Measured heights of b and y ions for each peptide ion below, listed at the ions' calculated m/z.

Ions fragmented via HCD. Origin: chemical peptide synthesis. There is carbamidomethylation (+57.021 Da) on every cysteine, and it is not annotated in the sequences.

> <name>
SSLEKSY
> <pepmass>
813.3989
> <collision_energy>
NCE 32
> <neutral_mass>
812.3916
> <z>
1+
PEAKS
[397.208, 100] <y3>
[417.198, 75] <b4>
[632.325, 69] <b6>
[288.155, 50] <b3>
[526.251, 21] <y4>
[175.071, 18] <b2>
[545.293, 16] <b5>
[639.335, 9] <y5>

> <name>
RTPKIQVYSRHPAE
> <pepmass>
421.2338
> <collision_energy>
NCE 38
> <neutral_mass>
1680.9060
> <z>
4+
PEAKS
[615.359, 100] <b10(2+)>
[483.304, 91] <b4>
[148.060, 66] <y1>
[258.156, 54] <b2>
[410.575, 53] <b10(3+)>
[316.150, 31] <y3>
[456.262, 28] <b11(3+)>
[219.098, 23] <y2>
[298.698, 23] <b5(2+)>
[859.406, 20] <y7>
[242.156, 19] <b4(2+)>
[596.388, 13] <b5>
[683.889, 12] <b11(2+)>
[696.342, 12] <y6>
[355.209, 7] <b3>
[362.727, 7] <b6(2+)>
[412.261, 5] <b7(2+)>
[724.446, 5] <b6>
[958.474, 5] <y8>
[453.209, 4] <y4>
[488.613, 3] <b12(3+)>
[493.793, 3] <b8(2+)>
[986.578, 3] <b8>
[1073.610, 3] <b9>
[1086.533, 3] <y9>
[430.206, 2] <y7(2+)>
[537.309, 2] <b9(2+)>

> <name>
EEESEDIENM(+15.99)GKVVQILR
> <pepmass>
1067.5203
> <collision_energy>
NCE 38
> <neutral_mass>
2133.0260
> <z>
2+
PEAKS
[912.599, 100] <y8>
[727.482, 99] <y6>
[628.414, 83] <y5>
[529.346, 70] <y4>
[259.092, 67] <b2>
[175.119, 64] <y1>
[288.203, 43] <y2>
[401.287, 37] <y3>
[388.135, 27] <b3>
[855.577, 21] <y7>
[719.237, 16] <b6>
[1302.720, 13] <y11>
[1173.677, 9] <y10>
[1059.634, 7] <y9>
[475.167, 6] <b4>
[708.406, 6] <y12(2+)>
[604.210, 4] <b5>
[961.363, 4] <b8>
[1415.804, 4] <y12>
[587.342, 3] <y10(2+)>
[832.321, 3] <b7>

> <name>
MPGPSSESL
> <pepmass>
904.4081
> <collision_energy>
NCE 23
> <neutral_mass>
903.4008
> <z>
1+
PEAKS
[676.315, 100] <y7>
[773.368, 92] <y8>
[686.281, 75] <b7>
[619.293, 37] <y6>
[557.239, 10] <b6>
[470.207, 9] <b5>
[229.101, 5] <b2>
[383.175, 4] <b4>